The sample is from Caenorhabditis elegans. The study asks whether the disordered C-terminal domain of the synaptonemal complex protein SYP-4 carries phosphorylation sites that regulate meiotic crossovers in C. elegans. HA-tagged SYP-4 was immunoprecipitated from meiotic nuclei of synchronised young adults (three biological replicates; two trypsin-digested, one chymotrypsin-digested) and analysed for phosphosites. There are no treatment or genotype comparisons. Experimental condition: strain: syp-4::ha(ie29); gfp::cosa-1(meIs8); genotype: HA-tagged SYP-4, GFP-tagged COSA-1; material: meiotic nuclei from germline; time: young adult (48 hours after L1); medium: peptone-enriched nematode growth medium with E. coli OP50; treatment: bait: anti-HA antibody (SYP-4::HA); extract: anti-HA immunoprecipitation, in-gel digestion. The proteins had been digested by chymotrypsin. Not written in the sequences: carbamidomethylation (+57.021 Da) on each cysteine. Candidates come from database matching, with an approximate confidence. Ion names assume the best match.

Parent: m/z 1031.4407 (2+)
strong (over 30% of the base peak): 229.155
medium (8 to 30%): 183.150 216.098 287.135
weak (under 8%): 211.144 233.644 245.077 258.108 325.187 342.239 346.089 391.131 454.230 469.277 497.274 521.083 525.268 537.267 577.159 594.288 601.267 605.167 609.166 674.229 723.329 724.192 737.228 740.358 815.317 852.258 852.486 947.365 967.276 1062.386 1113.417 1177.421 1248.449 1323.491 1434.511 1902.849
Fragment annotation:
229.155 y2 +PL
342.239 y3 +L
216.098 b2 +SQ
287.135 b3 +A
497.274 b5 +PI
740.358 b7 +NE
211.144 y2-H2O
594.288 b6-NH3
723.329 b7-NH3
469.277 a5
245.077 int(DE)
258.108 int(EQ)
325.187 int(PIN)
346.089 int(DDD)
391.131 int(NEM[+15.9949])
454.230 int(PINE)
601.267 int(PINEM[+15.9949])
Peptide call: SQAPINEM[+15.9949]CADDDEQLPL [high]
Modified residues: oxidation on M8
Elemental formula: C83H132N22O35S2
Precursor mass error: +0.1 ppm
Protein: Nucleolar GTP-binding protein 2 (ngp-1, Q9XXN4)
Protein positions: 489-506
Species: Caenorhabditis elegans
Residues the ladder does not order: S1-Q2, P4-I5, N6-E7, M8-Q15, P17-L18